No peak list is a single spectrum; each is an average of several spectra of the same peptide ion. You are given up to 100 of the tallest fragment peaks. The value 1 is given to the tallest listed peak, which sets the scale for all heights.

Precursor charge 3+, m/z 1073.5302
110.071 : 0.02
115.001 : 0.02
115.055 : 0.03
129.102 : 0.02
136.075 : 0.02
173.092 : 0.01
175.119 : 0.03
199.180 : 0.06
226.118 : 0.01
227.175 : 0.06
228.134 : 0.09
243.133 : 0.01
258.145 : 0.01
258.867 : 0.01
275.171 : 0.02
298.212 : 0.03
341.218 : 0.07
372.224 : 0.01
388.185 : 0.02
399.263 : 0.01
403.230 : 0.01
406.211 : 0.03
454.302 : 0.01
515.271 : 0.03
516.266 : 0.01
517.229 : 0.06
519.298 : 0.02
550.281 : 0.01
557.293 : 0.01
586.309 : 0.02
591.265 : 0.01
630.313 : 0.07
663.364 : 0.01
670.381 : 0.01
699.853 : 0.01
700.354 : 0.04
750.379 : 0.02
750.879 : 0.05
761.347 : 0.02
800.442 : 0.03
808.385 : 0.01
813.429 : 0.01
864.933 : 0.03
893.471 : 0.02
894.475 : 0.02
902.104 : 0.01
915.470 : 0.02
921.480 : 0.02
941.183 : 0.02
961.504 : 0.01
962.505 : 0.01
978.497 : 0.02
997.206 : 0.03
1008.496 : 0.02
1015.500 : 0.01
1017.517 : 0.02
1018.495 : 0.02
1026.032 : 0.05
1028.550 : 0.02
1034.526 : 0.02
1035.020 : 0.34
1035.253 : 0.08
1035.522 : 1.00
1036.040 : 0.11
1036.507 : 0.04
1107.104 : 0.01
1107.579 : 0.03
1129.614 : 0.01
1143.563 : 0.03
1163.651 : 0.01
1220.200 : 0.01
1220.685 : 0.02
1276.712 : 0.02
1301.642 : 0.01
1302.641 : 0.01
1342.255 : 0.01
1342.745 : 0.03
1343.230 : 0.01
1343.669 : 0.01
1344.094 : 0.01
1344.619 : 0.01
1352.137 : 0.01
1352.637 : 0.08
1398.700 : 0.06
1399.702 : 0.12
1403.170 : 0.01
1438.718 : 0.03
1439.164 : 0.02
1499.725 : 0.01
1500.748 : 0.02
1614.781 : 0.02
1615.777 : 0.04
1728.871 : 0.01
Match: LLATPSTC[Carbamidomethyl]VQFKPHC[Carbamidomethyl]SNF[Deamidated]TLDTIAPGWR
Certainty: 0.90
Chemical formula: C144H220N38O42S2
Bond coverage: 10 of 27
From protein: 3',5'-cyclic adenosine monophosphate phosphodiesterase CpdA (cpdA, P0AEW4)
Organism: Escherichia coli
Peak identities: {"immonium H": 110.07, "y1": 175.12, "a2": 199.18, "b2": 227.18, "b3": 298.21, "b4": 399.26, "y4": 515.27, "y4 iso1": 516.27, "y5": 586.31, "y7": 800.44, "y8": 915.47, "y9": 1028.55, "y10": 1129.61, "b20-H2O(2+)": 1143.56, "b24-H2O(2+)": 1343.67}

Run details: Sample origin: Escherichia coli. The experiment used HCD for fragmentation.